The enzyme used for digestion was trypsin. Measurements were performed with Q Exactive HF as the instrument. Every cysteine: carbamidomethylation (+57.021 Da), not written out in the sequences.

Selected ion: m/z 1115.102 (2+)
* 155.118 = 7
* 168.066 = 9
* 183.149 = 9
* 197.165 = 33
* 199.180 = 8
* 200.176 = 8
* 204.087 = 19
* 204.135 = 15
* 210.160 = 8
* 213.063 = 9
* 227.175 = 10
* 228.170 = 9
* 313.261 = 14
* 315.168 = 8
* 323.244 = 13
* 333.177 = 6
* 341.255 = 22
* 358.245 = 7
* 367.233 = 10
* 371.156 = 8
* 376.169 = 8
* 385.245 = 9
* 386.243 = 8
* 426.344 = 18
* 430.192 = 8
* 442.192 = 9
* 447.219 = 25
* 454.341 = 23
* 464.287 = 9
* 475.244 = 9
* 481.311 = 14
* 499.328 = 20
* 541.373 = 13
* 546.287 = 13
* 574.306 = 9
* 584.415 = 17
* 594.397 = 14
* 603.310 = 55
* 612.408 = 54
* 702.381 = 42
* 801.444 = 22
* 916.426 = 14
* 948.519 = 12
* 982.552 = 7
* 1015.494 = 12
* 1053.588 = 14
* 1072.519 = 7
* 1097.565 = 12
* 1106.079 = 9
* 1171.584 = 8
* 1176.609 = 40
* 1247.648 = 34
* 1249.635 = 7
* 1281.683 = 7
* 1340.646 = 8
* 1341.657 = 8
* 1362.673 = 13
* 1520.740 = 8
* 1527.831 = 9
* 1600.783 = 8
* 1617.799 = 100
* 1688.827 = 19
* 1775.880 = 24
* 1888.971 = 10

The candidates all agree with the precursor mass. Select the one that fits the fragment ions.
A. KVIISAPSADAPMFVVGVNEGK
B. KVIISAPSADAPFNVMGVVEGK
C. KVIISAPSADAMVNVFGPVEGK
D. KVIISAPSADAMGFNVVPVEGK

Candidate A: KVIISAPSADAPMFVVGVNEGK. Looking at matched b and y ions, we get 25 for A, 17 for B, 17 for C and 17 for D.

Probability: 99%
Annotated peaks:
204.14 → y2
333.18 → y3
447.22 → y4
546.29 → y5
603.31 → y6
702.38 → y7
801.44 → y8
948.52 → y9
1176.61 → y11
1247.65 → y12
1362.67 → y13
1520.74 → y15
1617.80 → y16
1688.83 → y17
1775.88 → y18
1888.97 → y19
228.17 → b2
341.26 → b3
454.34 → b4
541.37 → b5
612.41 → b6
982.55 → b10
1053.59 → b11
1281.68 → b13
1527.83 → b15
315.17 → y3-18
430.19 → y4-17
1600.78 → y16-17
210.16 → b2-18
323.24 → b3-18
594.40 → b6-18
200.18 → a2
313.26 → a3
426.34 → a4
584.42 → a6
1106.08 → prec-18^2+
199.18 → internal II-28
227.18 → internal II
371.16 → internal PSAD
376.17 → internal PMF
385.25 → internal IISA
442.19 → internal PSADA
574.31 → internal PMFVV